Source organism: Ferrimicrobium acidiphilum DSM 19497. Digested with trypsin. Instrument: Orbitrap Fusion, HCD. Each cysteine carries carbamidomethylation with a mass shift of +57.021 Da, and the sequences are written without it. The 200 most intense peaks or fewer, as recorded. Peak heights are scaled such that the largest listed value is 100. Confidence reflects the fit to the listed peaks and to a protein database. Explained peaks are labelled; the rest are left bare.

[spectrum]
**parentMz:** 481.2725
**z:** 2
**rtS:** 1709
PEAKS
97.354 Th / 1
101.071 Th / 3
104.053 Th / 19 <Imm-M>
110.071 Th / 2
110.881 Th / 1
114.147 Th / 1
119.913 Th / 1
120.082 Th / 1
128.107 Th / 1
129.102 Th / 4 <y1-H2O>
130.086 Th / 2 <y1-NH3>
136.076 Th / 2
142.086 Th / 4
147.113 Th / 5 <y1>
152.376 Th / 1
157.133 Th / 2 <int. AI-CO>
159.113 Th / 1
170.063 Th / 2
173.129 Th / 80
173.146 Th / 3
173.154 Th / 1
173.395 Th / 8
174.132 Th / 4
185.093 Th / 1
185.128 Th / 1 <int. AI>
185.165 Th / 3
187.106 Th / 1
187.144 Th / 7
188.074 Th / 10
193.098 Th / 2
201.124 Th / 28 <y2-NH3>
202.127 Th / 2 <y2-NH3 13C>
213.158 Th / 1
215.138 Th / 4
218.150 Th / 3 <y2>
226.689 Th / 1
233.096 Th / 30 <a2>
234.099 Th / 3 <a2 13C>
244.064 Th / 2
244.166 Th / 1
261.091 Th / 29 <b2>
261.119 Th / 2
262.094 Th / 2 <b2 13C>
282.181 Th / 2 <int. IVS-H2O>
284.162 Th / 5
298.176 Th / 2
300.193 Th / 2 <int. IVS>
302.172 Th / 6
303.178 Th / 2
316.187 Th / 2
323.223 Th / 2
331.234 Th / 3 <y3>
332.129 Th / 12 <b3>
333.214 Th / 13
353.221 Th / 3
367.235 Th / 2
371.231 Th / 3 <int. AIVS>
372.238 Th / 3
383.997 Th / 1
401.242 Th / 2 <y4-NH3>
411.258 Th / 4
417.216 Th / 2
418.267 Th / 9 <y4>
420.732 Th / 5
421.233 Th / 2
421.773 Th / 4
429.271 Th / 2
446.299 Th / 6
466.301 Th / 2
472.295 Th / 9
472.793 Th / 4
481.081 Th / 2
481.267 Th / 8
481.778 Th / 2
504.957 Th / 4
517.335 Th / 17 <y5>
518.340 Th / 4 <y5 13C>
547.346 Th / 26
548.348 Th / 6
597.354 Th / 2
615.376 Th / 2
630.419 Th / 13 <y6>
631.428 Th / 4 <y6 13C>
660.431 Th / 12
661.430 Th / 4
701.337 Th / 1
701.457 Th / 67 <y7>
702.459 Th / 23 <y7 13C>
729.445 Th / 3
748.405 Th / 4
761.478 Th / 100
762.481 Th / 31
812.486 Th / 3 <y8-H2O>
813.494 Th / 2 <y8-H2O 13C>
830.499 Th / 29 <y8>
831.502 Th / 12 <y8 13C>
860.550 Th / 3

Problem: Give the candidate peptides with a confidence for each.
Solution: MEAIVSLAK [0.99]

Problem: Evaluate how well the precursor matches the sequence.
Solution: Error -1.0 ppm vs. calculated m/z 481.2730.

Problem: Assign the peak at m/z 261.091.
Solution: m/z 261.091 corresponds to b2, i.e. the first 2 residues (ME), charge 1+.

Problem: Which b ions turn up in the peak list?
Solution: b2 and b3.

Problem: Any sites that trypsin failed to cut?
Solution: Zero missed sites.